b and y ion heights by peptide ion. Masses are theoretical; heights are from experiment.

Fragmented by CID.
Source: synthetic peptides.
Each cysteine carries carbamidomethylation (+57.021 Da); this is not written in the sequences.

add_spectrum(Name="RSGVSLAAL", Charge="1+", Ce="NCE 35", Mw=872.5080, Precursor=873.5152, peak_list=[(742.421, 100, "b8"), (717.414, 2, "y8"), (671.383, 23, "b7"), (600.346, 13, "b6"), (487.262, 13, "b5"), (474.292, 1, "y5"), (400.230, 4, "b4"), (301.162, 4, "b3")])

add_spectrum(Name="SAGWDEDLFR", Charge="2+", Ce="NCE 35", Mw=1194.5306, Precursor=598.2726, peak_list=[(1037.469, 49, "y8"), (1021.426, 5, "b9"), (980.447, 12, "y7"), (874.358, 6, "b8"), (794.368, 100, "y6"), (761.274, 5, "b7"), (679.341, 26, "y5"), (646.247, 3, "b6"), (554.757, 11, "y9^2"), (550.298, 17, "y4"), (519.238, 35, "y8^2"), (517.204, 9, "b5"), (490.727, 9, "y7^2"), (435.271, 9, "y3"), (402.177, 18, "b4"), (322.187, 13, "y2"), (216.098, 7, "b3"), (175.119, 2, "y1")])

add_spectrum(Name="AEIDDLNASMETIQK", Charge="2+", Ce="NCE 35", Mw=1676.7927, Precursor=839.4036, peak_list=[(1531.694, 16, "b14"), (1477.720, 5, "y13"), (1403.636, 15, "b13"), (1364.636, 33, "y12"), (1290.552, 10, "b12"), (1249.609, 20, "y11"), (1189.504, 27, "b11"), (1134.582, 26, "y10"), (1060.462, 11, "b10"), (1021.498, 100, "y9"), (929.421, 12, "b9"), (907.455, 71, "y8"), (803.885, 3, "y14^2"), (771.352, 21, "b7"), (749.386, 38, "y6"), (739.364, 41, "y13^2"), (682.822, 4, "y12^2"), (657.309, 27, "b6"), (625.308, 1, "y11^2"), (618.346, 37, "y5"), (567.795, 1, "y10^2"), (544.225, 27, "b5"), (511.253, 1, "y9^2"), (489.303, 44, "y4"), (454.231, 1, "y8^2"), (429.198, 8, "b4"), (388.255, 10, "y3"), (314.171, 4, "b3"), (275.171, 8, "y2")])

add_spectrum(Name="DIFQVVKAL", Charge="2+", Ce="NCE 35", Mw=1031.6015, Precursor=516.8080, peak_list=[(901.514, 100, "b8"), (830.477, 50, "b7"), (804.498, 24, "y7"), (702.382, 75, "b6"), (657.429, 15, "y6"), (603.314, 32, "b5"), (529.371, 12, "y5"), (504.245, 13, "b4"), (459.295, 4, "y8^2"), (451.261, 64, "b8^2"), (430.302, 30, "y4"), (415.742, 29, "b7^2"), (402.753, 36, "y7^2"), (376.187, 8, "b3"), (331.234, 53, "y3"), (329.218, 2, "y6^2"), (229.118, 8, "b2"), (203.139, 33, "y2")])

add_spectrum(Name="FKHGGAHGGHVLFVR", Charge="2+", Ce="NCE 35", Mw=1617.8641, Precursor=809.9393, peak_list=[(1444.760, 5, "b14"), (1345.691, 2, "b13"), (1343.708, 4, "y13"), (1206.649, 26, "y12"), (1198.623, 4, "b12"), (1149.628, 9, "y11"), (1092.606, 4, "y10"), (1085.539, 5, "b11"), (1021.569, 20, "y9"), (986.470, 2, "b10"), (884.510, 23, "y8"), (849.411, 2, "b9"), (827.489, 5, "y7"), (792.390, 15, "b8"), (770.467, 4, "y6"), (736.405, 8, "y14^2"), (735.369, 9, "b7"), (722.883, 2, "b14^2"), (673.349, 2, "b13^2"), (672.358, 100, "y13^2"), (633.408, 3, "y5"), (603.828, 8, "y12^2"), (599.815, 2, "b12^2"), (598.310, 5, "b6"), (575.317, 3, "y11^2"), (534.340, 5, "y4"), (527.273, 1, "b5"), (511.288, 2, "y9^2"), (470.251, 1, "b4"), (421.256, 5, "y3"), (413.230, 1, "b3"), (276.171, 1, "b2")])

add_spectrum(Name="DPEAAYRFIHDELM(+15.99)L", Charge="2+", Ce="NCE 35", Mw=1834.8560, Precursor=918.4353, peak_list=[(1557.733, 4, "b13"), (1494.741, 1, "y12"), (1444.649, 4, "b12"), (1423.704, 2, "y11"), (1352.667, 4, "y10"), (1315.607, 8, "b11"), (1200.580, 21, "b10"), (1189.603, 3, "y9"), (1063.521, 28, "b9"), (1033.502, 3, "y8"), (950.437, 4, "b8"), (886.434, 31, "y7"), (860.922, 100, "y14^2"), (852.888, 30, "b14^2"), (812.395, 3, "y13^2"), (803.368, 5, "b7"), (779.370, 25, "b13^2"), (773.350, 25, "y6"), (747.874, 4, "y12^2"), (722.828, 24, "b12^2"), (658.307, 5, "b11^2"), (636.291, 3, "y5"), (600.793, 3, "b10^2"), (484.204, 2, "b5"), (392.221, 2, "y3"), (279.137, 2, "y2")])

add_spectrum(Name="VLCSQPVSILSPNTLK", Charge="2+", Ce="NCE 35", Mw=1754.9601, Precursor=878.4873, peak_list=[(1609.862, 2, "b15"), (1543.815, 1, "y14"), (1383.784, 7, "y13"), (1296.752, 4, "y12"), (1184.634, 7, "b11"), (1168.694, 100, "y11"), (1097.602, 13, "b10"), (1071.641, 3, "y10"), (984.518, 6, "b9"), (972.572, 20, "y9"), (885.540, 6, "y8"), (828.953, 2, "y15^2"), (784.402, 7, "b7"), (772.456, 33, "y7"), (685.334, 1, "b6"), (659.372, 33, "y6"), (588.281, 19, "b5"), (572.340, 21, "y5"), (475.287, 3, "y4"), (460.222, 2, "b4"), (373.190, 6, "b3")])

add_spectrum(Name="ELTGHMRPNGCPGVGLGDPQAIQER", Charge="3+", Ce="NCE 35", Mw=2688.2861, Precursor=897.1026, peak_list=[(1848.848, 1, "b18"), (1563.715, 1, "b15"), (1506.694, 2, "b14"), (1436.749, 7, "y14"), (1407.626, 2, "b13"), (1339.696, 2, "y13"), (1282.675, 2, "y12"), (1280.629, 1, "y24^2"), (1258.094, 5, "b24^2"), (1253.551, 10, "b11"), (1224.087, 4, "y23^2"), (1193.573, 3, "b23^2"), (1183.607, 35, "y11"), (1173.563, 10, "y22^2"), (1145.052, 7, "y21^2"), (1129.544, 8, "b22^2"), (1126.585, 11, "y10"), (1093.521, 6, "b10"), (1076.523, 14, "y20^2"), (1073.002, 3, "b21^2"), (1037.483, 4, "b20^2"), (1036.499, 2, "b9"), (1013.501, 42, "y9"), (1011.003, 13, "y19^2"), (973.454, 2, "b19^2"), (956.480, 17, "y8"), (932.952, 8, "y18^2"), (924.928, 74, "b18^2"), (922.456, 2, "b8"), (867.414, 16, "b17^2"), (841.453, 100, "y7"), (838.903, 35, "b16^2"), (827.404, 4, "y16^2"), (825.404, 14, "b7"), (782.361, 27, "b15^2"), (753.851, 40, "b14^2"), (744.400, 14, "y6"), (718.878, 16, "y14^2"), (704.316, 16, "b13^2"), (675.806, 1, "b12^2"), (670.352, 3, "y13^2"), (669.302, 6, "b6"), (641.841, 3, "y12^2"), (627.279, 8, "b11^2"), (616.341, 7, "y5"), (592.307, 2, "y11^2"), (563.796, 2, "y10^2"), (547.264, 2, "b10^2"), (545.304, 4, "y4"), (538.262, 4, "b5"), (518.753, 2, "b9^2"), (478.743, 3, "y8^2"), (432.220, 6, "y3"), (421.230, 4, "y7^2"), (413.205, 1, "b7^2")])

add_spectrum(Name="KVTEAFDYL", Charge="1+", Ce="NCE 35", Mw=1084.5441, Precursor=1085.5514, peak_list=[(957.456, 2, "y8"), (954.457, 100, "b8"), (858.388, 5, "y7"), (791.393, 94, "b7"), (757.340, 2, "y6"), (676.366, 31, "b6"), (628.298, 2, "y5"), (557.261, 1, "y4"), (529.298, 9, "b5"), (458.261, 5, "b4")])

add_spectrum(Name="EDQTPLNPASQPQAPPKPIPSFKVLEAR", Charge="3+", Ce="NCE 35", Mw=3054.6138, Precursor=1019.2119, peak_list=[(1578.937, 1, "y14"), (1477.692, 2, "b14"), (1406.655, 2, "b13"), (1405.740, 3, "b26^2"), (1342.250, 8, "y25^2"), (1291.726, 74, "y24^2"), (1256.736, 3, "y11"), (1243.200, 5, "y23^2"), (1186.658, 24, "y22^2"), (1181.543, 3, "b11"), (1129.636, 100, "y21^2"), (1081.110, 4, "y20^2"), (1053.485, 1, "b10"), (1046.599, 7, "y9"), (1045.591, 10, "y19^2"), (1002.075, 11, "y18^2"), (966.453, 4, "b9"), (949.547, 2, "y8"), (938.046, 31, "y17^2"), (895.416, 11, "b8"), (889.520, 2, "y16^2"), (862.515, 15, "y7"), (825.490, 3, "y15^2"), (798.363, 5, "b7"), (789.972, 29, "y14^2"), (741.446, 1, "y13^2"), (692.919, 2, "y12^2"), (684.320, 2, "b6"), (628.872, 1, "y11^2"), (474.183, 4, "b4")])

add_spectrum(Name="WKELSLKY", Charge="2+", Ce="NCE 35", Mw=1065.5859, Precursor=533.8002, peak_list=[(885.519, 100, "b7"), (880.514, 9, "y7"), (757.424, 34, "b6"), (752.419, 62, "y6"), (644.340, 4, "b5"), (623.376, 15, "y5"), (557.308, 7, "b4"), (510.292, 96, "y4"), (444.224, 22, "b3"), (443.263, 66, "b7^2"), (440.761, 4, "y7^2"), (423.260, 10, "y3"), (315.182, 10, "b2"), (312.192, 1, "y5^2"), (310.176, 10, "y2"), (279.158, 12, "b4^2"), (255.650, 1, "y4^2"), (182.081, 46, "y1")])

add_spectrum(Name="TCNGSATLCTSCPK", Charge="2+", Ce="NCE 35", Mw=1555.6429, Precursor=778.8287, peak_list=[(1410.545, 1, "b13"), (1313.492, 11, "b12"), (1295.572, 68, "y12"), (1181.529, 38, "y11"), (1153.461, 7, "b11"), (1124.507, 20, "y10"), (1066.429, 3, "b10"), (1037.475, 53, "y9"), (966.438, 79, "y8"), (965.382, 4, "b9"), (865.391, 49, "y7"), (805.351, 7, "b8"), (752.307, 100, "y6"), (728.305, 9, "y13^2"), (692.267, 6, "b7"), (648.290, 11, "y12^2"), (592.276, 31, "y5"), (591.219, 8, "b6"), (520.182, 5, "b5"), (519.241, 4, "y9^2"), (491.228, 15, "y4"), (483.723, 3, "y8^2"), (433.150, 6, "b4"), (404.196, 21, "y3"), (376.129, 4, "b3"), (262.086, 18, "b2"), (244.166, 8, "y2")])

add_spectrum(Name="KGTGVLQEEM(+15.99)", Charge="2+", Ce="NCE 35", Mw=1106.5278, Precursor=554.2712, peak_list=[(979.440, 2, "y9"), (942.489, 100, "b9"), (922.419, 5, "y8"), (821.371, 6, "y7"), (813.446, 54, "b8"), (764.349, 4, "y6"), (684.404, 80, "b7"), (665.281, 66, "y5"), (556.345, 2, "b6"), (471.748, 8, "b9^2"), (443.261, 74, "b5"), (424.138, 21, "y3"), (407.227, 9, "b8^2"), (344.193, 2, "b4"), (342.706, 2, "b7^2"), (295.096, 20, "y2"), (287.171, 5, "b3"), (278.676, 2, "b6^2"), (186.124, 2, "b2"), (166.053, 20, "y1")])